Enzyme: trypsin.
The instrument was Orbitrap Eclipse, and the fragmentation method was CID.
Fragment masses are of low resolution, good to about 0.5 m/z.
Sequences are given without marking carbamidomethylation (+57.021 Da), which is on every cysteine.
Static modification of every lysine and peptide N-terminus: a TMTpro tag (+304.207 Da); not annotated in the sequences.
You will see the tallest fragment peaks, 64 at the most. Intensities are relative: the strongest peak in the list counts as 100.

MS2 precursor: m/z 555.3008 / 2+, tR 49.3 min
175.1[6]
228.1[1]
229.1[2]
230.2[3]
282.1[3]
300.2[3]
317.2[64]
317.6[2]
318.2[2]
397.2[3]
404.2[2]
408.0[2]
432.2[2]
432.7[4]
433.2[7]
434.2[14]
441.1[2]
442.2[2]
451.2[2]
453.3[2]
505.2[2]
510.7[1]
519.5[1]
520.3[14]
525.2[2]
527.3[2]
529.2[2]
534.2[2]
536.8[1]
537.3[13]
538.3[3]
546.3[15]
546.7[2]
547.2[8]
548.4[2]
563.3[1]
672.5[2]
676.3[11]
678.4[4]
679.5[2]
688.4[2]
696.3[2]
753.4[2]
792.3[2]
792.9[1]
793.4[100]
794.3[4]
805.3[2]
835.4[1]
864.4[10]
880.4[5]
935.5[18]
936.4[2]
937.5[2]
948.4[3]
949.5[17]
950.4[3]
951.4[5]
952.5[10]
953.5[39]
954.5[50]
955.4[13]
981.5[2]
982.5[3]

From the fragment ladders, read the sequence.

The precursor has m/z 555.3008 and charge 2+, which gives a neutral mass of 1108.587 Da.

y-ion series, C-terminus onward, starting at 19.018 (water plus a proton):
y1 175.1: +156.1 = R
y3 317.2: +142.1 = tentatively A + A
y(n) 676.3: +359.1 = an unread stretch
From the last y ion up to MH+: 433.3 = E with the terminal +304.21

b ladder, read from the N-terminal end, beginning with a proton (1.007):
b1 434.2: +433.2 = E with the terminal +304.21
b3 678.4: +244.2 = possibly D + E, or F + P, or L/I + M, or M(+15.99) + P (order not shown)
b4 793.4: +115.0 = D
b5 864.4: +71.0 = A
b6 935.5: +71.1 = A
From: last b ion; to: whole peptide (MH+ - H2O); difference: 156.1 = R

Partial sequence: E<244.2>DAAR.

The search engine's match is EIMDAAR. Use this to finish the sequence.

IM accounts for the 244.2 gap (calc. 244.125).
Its calculated mass is 1108.587 Da, and the precursor gives 1108.587.

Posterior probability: 99%
Peak annotations: {"175.1": "y1+", "282.1": "y5++", "300.2": "y3-NH3+", "317.2": "y3+", "434.2": "b1+", "529.2": "b2-H2O+", "546.3": "prec-H2O++", "676.3": "y6+", "678.4": "b3+", "679.5": "b3+ isotope", "793.4": "b4+", "794.3": "b4+ isotope", "864.4": "b5+", "935.5": "b6+", "936.4": "b6+ isotope"}